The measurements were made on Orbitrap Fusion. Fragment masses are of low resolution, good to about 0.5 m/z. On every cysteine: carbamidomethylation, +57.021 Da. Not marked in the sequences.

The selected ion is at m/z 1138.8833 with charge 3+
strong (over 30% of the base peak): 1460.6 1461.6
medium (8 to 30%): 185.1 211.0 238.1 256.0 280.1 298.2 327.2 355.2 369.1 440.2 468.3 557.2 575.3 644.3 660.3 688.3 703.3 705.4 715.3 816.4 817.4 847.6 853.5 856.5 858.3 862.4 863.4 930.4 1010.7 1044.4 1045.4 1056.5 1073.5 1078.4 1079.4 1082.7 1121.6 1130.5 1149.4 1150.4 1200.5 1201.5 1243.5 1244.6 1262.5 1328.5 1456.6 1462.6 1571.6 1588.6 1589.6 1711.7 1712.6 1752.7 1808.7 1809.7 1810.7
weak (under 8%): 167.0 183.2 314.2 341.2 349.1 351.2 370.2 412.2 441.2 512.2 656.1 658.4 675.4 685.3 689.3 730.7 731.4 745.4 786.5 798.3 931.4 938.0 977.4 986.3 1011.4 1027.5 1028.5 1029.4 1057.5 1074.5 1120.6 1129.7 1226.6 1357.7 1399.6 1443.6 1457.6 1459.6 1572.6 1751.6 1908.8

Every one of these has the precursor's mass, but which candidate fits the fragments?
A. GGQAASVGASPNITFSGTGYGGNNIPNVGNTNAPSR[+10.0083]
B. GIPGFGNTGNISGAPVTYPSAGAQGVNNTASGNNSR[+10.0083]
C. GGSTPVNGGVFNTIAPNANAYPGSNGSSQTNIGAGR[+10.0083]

Answer: B, GIPGFGNTGNISGAPVTYPSAGAQGVNNTASGNNSR[+10.0083]. For the b and y ions, the match counts are 6 for A, 19 for B and 4 for C.

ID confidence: 0.99
Labelled peaks:
185.1  y1+ +R[+10.0083]
557.2  y5+
644.3  y6+ +S
715.3  y7+ +A
816.4  y8+ +T
930.4  y9+ +N
1044.4  y10+ +N
1200.5  y12+ +GV
1328.5  y13+ +Q
1399.6  y14+ +A
1456.6  y15+ +G
1711.7  y18+ +PSA
856.5  y18++
938.0  y19++ +Y
1443.6  y30++
1028.5  b11+
1243.5  b14+ +SGA
167.0  y1-H2O+
369.1  y3-NH3+
798.3  y8-H2O+
1027.5  y10-NH3+
847.6  y18-H2O++
1011.4  b11-NH3+
1226.6  b14-NH3+
817.4  y8+ isotope
931.4  y9+ isotope
1029.4  b11+ isotope
1045.4  y10+ isotope
1201.5  y12+ isotope
1244.6  b14+ isotope
1457.6  y15+ isotope
1712.6  y18+ isotope